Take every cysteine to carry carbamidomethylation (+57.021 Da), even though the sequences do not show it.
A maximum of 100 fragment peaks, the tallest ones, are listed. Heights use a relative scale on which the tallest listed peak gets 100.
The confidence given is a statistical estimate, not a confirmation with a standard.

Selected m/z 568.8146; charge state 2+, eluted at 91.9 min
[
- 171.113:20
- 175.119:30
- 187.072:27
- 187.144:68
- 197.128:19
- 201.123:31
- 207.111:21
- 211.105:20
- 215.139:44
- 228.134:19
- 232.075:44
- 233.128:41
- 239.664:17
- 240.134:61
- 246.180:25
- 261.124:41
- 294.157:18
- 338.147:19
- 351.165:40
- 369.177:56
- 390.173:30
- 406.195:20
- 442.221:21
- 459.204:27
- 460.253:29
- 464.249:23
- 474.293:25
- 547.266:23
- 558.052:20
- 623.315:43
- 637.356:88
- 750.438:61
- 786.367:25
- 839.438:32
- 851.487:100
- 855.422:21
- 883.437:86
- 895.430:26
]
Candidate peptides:
* EGVTLYEVVK	very strong
Modifications: none
Monoisotopic mass: 1135.6125 Da
Mass error: +1.9 ppm
Intensity explained: 30%
Backbone bonds with an ion: 6 of 9
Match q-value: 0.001
Measured neutral mass: 1135.615 Da
Residues the ladder does not order: E1-G2, E7-V8, V9-K10
Ions assigned:
  851.487 y7
  637.356 y5
  750.438 y6
  369.177 b4-H2O
  187.072 b2
  246.180 y2
  474.293 y4
  406.195 int LYE

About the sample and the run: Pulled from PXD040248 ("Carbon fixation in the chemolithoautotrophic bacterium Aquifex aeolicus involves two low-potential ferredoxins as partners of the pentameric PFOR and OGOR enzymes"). The origin of the sample is Aquifex aeolicus. Sample details: strain: VF5; material: cells; medium: SME mineral medium with H2/CO2 and thiosulfate; time: late exponential phase; extract: soluble fraction. The proteins underwent trypsin digestion. Instrument and fragmentation method: Q Exactive, HCD.